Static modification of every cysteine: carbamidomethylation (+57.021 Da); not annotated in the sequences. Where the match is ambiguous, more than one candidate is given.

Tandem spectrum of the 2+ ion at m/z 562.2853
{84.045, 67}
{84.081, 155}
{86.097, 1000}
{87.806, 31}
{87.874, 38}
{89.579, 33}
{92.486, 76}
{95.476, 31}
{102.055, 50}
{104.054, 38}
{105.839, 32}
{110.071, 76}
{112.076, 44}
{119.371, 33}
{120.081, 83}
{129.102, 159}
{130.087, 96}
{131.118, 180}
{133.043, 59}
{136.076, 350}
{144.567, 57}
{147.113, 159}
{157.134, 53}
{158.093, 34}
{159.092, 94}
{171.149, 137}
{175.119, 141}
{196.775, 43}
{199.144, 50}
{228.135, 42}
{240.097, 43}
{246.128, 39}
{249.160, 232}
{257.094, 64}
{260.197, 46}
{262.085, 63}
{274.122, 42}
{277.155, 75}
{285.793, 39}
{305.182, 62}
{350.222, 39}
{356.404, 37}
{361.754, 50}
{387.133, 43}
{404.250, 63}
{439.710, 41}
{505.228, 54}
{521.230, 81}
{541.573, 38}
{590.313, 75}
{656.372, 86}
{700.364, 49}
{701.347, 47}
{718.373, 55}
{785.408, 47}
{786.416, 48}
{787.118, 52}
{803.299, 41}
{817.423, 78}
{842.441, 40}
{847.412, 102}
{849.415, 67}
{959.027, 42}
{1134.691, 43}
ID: LYEQADVSAK (0.99)
Modified residues: none; Chemical formula: C49H78N12O18; Monoisotopic mass: 1122.5557 Da; Bond coverage: 6 of 9; Protein match: Exocyst complex component Sec8 (exoc4, A0A8C4I468); Location: 401-410; Protein's organism: Dicentrarchus labrax; Neutral mass: 1122.556 Da; Residues whose order the peaks leave open: L1-Y2, A5-D6, S8-A9
Peak identities:
E-H2O immonium 84.045
K-NH3 immonium 84.081
L/I immonium 86.097
E immonium 102.055
y1-H2O 129.102
y1-NH3 130.087
Y immonium 136.076
y1 147.113
a2 249.160
b2 277.155
y3 305.182
y4 404.250
y6 590.313
y7-H2O 700.364
y7-NH3 701.347
y7 718.373
y8 847.412

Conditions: The sample originates from Dicentrarchus labrax. Conditions of this sample: material: liver; time: 85 days of feeding. Cleaved with trypsin. MS used: Q Exactive.